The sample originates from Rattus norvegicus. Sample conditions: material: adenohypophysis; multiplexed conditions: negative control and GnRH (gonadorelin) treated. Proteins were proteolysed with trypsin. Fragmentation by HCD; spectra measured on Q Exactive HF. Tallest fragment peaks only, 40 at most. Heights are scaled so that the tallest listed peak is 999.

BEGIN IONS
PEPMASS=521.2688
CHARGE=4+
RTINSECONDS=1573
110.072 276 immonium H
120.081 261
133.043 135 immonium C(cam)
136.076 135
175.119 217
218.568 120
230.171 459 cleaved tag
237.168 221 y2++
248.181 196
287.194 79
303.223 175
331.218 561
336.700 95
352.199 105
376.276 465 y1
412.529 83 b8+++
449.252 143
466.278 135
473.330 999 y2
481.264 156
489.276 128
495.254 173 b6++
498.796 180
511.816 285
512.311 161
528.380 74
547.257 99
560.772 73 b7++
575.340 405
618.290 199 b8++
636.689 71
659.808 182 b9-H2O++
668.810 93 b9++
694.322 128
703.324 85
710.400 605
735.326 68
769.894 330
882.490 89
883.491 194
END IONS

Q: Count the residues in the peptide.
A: A total of 13 residues.

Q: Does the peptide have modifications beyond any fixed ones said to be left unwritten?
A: Yes, it is modified: a TMT 6/10/11-plex tag on the N-terminus, carbamidomethylation on C10 and a TMT 6/10/11-plex tag on K13.

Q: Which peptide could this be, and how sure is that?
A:
1) [TMT6plex]-NHLEEHMDTC[Carbamidomethyl]LPK[TMT6plex], 99%

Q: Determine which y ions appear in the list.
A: y1 and y2.

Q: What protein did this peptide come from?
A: Regulatory factor X5 (Rfx5, A0ABK0L0N8), residues 132 to 144.

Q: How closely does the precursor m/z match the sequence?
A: The m/z should be 521.2683 in theory, so the error is +1.0 ppm.

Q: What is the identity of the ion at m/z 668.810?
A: Identity of m/z 668.810: b9++ - the first 9 residues (NHLEEHMDT), charge 2+.